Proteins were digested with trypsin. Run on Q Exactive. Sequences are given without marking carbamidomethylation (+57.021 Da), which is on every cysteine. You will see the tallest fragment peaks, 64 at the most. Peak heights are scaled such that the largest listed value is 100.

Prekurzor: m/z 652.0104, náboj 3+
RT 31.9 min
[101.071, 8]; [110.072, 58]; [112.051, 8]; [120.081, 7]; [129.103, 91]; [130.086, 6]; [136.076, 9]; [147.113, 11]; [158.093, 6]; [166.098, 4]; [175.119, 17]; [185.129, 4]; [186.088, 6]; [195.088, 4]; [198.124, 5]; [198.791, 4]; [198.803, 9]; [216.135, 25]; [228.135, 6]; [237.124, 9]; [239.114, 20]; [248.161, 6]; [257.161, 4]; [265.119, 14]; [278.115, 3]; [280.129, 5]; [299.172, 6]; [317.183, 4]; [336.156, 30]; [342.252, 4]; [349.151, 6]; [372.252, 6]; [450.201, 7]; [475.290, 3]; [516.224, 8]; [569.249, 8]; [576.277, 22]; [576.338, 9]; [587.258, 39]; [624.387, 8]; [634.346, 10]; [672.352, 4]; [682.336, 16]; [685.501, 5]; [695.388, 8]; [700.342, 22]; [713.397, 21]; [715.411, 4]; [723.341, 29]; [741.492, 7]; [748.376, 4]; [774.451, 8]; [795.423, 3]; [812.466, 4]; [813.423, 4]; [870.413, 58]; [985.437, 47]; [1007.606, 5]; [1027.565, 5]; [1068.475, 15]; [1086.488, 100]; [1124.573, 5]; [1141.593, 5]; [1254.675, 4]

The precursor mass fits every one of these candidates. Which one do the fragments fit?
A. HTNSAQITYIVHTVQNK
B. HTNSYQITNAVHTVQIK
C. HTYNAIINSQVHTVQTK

C - HTYNAIINSQVHTVQTK. Compare the matched b and y ions: 2 for A, 2 for B and 14 for C.

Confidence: firm, 99%
Assigned peaks: Q immonium = 101.071, H immonium = 110.072, y1-H2O = 129.103, y1-NH3 = 130.086, Y immonium = 136.076, y1 = 147.113, b2 = 239.114, y2 = 248.161, internal NAI = 299.172, internal YNA = 349.151, internal TYNA = 450.201, y4 = 475.290, b4 = 516.224, b5-H2O = 569.249, y5 = 576.338, b5 = 587.258, a6 = 672.352, b6-H2O = 682.336, y6-H2O = 695.388, b6 = 700.342, y6 = 713.397, b7-H2O = 795.423, y7 = 812.466, b7 = 813.423, y9 = 1027.565, y10-NH3 = 1124.573, y10 = 1141.593, y11 = 1254.675